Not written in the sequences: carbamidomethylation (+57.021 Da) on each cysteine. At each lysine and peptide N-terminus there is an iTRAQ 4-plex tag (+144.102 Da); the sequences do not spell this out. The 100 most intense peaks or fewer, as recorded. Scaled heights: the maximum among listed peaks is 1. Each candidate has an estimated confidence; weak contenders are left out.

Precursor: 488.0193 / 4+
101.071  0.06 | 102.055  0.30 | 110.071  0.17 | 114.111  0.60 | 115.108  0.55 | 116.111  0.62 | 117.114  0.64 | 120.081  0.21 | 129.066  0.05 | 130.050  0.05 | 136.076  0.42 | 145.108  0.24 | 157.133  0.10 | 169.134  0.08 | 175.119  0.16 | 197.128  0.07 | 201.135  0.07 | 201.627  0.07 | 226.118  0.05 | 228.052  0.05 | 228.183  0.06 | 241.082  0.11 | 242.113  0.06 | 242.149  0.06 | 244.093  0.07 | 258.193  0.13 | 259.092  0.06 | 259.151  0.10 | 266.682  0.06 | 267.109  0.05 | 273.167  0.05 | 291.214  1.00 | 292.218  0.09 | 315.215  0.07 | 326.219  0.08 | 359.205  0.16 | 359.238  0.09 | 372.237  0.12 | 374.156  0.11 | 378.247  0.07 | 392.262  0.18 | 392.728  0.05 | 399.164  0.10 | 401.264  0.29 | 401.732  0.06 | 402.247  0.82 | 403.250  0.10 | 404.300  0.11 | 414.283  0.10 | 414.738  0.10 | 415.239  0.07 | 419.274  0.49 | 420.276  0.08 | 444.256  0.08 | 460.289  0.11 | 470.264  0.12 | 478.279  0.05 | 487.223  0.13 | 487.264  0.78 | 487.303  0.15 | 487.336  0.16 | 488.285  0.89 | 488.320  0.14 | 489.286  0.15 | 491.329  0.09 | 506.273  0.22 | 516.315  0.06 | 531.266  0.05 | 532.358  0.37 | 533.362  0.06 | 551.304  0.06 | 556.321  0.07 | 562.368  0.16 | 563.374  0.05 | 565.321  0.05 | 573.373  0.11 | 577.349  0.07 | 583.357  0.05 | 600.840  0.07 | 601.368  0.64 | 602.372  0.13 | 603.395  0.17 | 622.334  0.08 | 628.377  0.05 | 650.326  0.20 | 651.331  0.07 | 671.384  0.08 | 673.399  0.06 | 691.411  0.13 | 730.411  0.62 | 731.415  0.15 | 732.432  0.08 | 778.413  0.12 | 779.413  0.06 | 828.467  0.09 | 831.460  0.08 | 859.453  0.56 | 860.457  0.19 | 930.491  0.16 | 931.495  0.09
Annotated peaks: 291.21 -> y1 +K | 392.26 -> y2 +T | 491.33 -> y3 +V | 562.37 -> y4 +A | 691.41 -> y5 +E | 828.47 -> y6 +H | 414.74 -> y6^2 | 565.32 -> y9^2 +TSI | 600.84 -> y10^2 +A | 259.15 -> b1 +N | 372.24 -> b2 +L | 650.33 -> b4 +DY | 673.40 -> y5-H2O | 556.32 -> y9-H2O^2 | 622.33 -> a4 | 102.06 -> Imm-E | 110.07 -> Imm-H | 136.08 -> Imm-Y | 145.11 -> intact tag | 114.11 -> tag reporter | 115.11 -> tag reporter | 116.11 -> tag reporter | 117.11 -> tag reporter | 292.22 -> y1+i | 415.24 -> y6^2+i | 563.37 -> y4+i | 651.33 -> b4+i
Interpretation: NLDYVATSIHEAVTK
P(correct): 99%
Mods: only the fixed ones
Monoisotopic mass: 1948.0509 Da
Bond coverage: 11 of 14
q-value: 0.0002
From protein: Aspartate aminotransferase, cytoplasmic (Got1, P05201)
Protein positions: 397-411
Measured neutral mass: 1948.048 Da
Order taken from the database: D3-Y4, T7-I9

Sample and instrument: organism=Mus musculus. Sample conditions: material: sperm; itraq mix: Cmtm4 knockout and wild type. Peptides were generated by digestion with trypsin. What were the spectra measured on? Q Exactive.